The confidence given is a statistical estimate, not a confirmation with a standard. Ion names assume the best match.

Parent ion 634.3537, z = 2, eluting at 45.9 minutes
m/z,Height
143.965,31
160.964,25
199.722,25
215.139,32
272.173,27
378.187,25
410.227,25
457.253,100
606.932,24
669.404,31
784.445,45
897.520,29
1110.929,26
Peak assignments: 457.253 = y4, 669.404 = y6, 784.445 = y7, 897.520 = y8, 215.139 = a2
Best candidate: LEQLDLVPANR 0.90
Modified residues: none | Elemental formula: C55H94N16O18 | Calculated monoisotopic mass: 1266.6932 Da | Share of listed intensity explained: 53% | Protein: Malonyl CoA-acyl carrier protein transacylase (fabD, P9WNG5) | Organism: Mycobacterium tuberculosis | Observed mass: 1266.693 Da

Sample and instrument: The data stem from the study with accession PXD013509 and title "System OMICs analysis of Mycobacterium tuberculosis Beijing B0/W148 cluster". The sample derives from Mycobacterium tuberculosis. Sample conditions: material: cells; medium: Middlebrook 7H9 with OADC; extract: whole-cell lysate, in-gel trypsin digest. Proteins were proteolysed with trypsin. Source instrument: Q Exactive.